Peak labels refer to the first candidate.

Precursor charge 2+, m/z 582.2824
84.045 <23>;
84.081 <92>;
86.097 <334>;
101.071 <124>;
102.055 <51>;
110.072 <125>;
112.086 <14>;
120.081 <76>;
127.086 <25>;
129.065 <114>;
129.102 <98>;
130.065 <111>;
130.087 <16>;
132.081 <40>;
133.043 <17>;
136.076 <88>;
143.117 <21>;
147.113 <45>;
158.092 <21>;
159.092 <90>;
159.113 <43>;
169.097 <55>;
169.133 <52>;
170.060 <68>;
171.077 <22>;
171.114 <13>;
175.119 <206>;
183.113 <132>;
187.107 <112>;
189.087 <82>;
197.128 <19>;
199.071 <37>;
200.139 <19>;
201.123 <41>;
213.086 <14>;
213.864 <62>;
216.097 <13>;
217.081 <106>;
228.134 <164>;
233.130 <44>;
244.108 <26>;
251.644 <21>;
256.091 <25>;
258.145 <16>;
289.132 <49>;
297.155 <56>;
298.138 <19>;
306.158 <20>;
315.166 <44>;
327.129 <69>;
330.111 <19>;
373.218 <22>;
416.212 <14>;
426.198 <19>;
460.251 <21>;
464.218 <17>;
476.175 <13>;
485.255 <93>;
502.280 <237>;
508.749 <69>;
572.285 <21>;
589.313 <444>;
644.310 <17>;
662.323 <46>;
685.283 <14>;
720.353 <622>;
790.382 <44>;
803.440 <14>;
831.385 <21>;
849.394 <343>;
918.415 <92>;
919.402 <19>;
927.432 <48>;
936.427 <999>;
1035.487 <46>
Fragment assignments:
175.119 → y1 +R
306.158 → y2 +M
502.280 → y4 +PV
589.313 → y5 +S
720.353 → y6 +M
849.394 → y7 +E
936.427 → y8 +S
1035.487 → y9 +V
129.065 → b2 +GA
228.134 → b3 +V
315.166 → b4 +S
158.092 → y1-NH3
289.132 → y2-NH3
485.255 → y4-NH3
572.285 → y5-NH3
831.385 → y7-H2O
918.415 → y8-H2O
919.402 → y8-NH3
297.155 → b4-H2O
426.198 → b5-H2O
101.071 → a2
200.139 → a3
143.117 → AV-CO internal
159.113 → VS-CO internal
169.097 → VS-H2O internal
169.133 → PV-CO internal
171.114 → AV internal
187.107 → VS internal
189.087 → SE-CO internal
197.128 → PV internal
199.071 → SE-H2O internal
217.081 → SE internal
258.145 → AVS internal
84.045 → E-H2O immonium
102.055 → E immonium
112.086 → R-NH3 immonium
Peptide matches: {"GAVSEMSPVMR": "almost certain, 99%"}
Modified residues: none | Elemental formula: C47H82N14O16S2 | Share of listed intensity explained: 68% | Bond coverage: 8 of 10 | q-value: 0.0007 | Species: Dreissena polymorpha | Neutral mass: 1162.550 Da | Stretches of unproven order: G1-A2, P8-V9

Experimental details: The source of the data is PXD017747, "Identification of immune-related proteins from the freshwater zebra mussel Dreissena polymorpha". Species of origin: Dreissena polymorpha. The proteins had been digested by trypsin. Instrument: Q Exactive HF.